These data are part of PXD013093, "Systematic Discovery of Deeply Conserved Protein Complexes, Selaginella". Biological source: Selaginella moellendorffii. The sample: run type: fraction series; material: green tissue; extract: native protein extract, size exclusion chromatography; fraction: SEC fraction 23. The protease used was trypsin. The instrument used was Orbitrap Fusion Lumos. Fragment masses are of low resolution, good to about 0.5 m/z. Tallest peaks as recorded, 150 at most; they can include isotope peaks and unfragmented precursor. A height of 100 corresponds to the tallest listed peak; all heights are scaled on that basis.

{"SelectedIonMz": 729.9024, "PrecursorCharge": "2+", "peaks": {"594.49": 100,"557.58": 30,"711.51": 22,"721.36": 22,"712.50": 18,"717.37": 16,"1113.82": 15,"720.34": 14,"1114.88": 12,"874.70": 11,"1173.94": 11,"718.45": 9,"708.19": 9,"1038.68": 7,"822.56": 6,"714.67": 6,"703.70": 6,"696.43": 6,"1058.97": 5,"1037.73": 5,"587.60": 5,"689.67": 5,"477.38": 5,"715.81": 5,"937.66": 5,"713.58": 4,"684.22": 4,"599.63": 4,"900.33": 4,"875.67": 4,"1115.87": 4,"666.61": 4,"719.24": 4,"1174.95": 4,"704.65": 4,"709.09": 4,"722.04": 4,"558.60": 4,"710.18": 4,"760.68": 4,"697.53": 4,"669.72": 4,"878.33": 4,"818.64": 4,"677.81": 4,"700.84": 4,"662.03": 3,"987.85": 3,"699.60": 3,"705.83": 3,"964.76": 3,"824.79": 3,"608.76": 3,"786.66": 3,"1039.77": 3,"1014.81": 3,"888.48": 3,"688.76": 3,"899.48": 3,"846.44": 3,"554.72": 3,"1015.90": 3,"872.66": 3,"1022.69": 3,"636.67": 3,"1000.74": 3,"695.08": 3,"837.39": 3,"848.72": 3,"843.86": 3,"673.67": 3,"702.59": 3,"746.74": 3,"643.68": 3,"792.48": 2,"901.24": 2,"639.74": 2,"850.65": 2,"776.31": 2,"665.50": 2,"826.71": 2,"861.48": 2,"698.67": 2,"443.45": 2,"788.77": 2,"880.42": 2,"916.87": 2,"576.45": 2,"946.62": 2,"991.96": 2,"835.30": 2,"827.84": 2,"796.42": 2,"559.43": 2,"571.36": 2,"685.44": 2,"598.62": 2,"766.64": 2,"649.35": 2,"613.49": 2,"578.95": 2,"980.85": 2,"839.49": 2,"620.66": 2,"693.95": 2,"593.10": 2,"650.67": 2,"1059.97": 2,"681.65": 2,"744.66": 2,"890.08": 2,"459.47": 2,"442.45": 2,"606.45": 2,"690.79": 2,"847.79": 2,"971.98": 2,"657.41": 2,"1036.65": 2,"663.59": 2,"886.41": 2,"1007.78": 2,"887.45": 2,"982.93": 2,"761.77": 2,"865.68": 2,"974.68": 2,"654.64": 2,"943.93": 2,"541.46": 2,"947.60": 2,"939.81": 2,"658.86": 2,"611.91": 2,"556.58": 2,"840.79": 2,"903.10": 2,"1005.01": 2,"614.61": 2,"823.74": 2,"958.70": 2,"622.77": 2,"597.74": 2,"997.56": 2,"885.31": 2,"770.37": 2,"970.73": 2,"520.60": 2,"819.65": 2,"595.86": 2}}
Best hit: WVDAINSVDAIKK
Confidence: 90%
Modified residues: none; Elemental formula: C66H107N17O20; Precursor mass error: +1.7 ppm; Explained intensity: 16%; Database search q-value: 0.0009; From protein: glutathione transferase (SELMODRAFT_445102, D8SFK7); Location: 225-237; Protein's organism: Selaginella moellendorffii; Observed mass: 1457.790 Da; Residues whose order the peaks leave open: W1-V2, D3-A4, V8-D9, A10-K13
Fragment assignments:
459.47  y4
557.58  a5 or y5-NH3
673.67  y6
699.60  b6
721.36  parent-H2O++
760.68  y7
761.77  y7 M+1
786.66  b7
874.70  y8
875.67  y8 M+1
987.85  y9
1000.74  b9
1173.94  y11
1174.95  y11 M+1